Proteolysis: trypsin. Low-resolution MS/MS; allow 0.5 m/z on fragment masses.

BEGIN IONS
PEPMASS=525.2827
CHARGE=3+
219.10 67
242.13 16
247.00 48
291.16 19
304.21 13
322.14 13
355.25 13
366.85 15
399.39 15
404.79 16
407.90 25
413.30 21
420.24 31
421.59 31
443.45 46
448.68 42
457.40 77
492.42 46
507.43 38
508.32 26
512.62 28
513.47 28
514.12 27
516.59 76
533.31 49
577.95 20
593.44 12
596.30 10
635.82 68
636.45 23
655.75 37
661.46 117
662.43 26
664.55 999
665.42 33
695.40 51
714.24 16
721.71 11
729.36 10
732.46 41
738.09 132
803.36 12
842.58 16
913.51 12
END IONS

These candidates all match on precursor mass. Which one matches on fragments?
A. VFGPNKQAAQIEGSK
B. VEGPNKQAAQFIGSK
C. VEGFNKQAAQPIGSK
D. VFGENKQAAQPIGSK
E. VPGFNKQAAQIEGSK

A
b and y ion matches: 19 for A, 6 for B, 5 for C, 9 for D and 15 for E.

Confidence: confident, 99%
Identified fragments: 219.10 is a2, 304.21 is b3, 420.24 is y4, 533.31 is y5, 577.95 is b11^2, 635.82 is y12^2, 661.46 is y6, 662.43 is y6+i, 664.55 is y13^2, 732.46 is y7, 738.09 is y14^2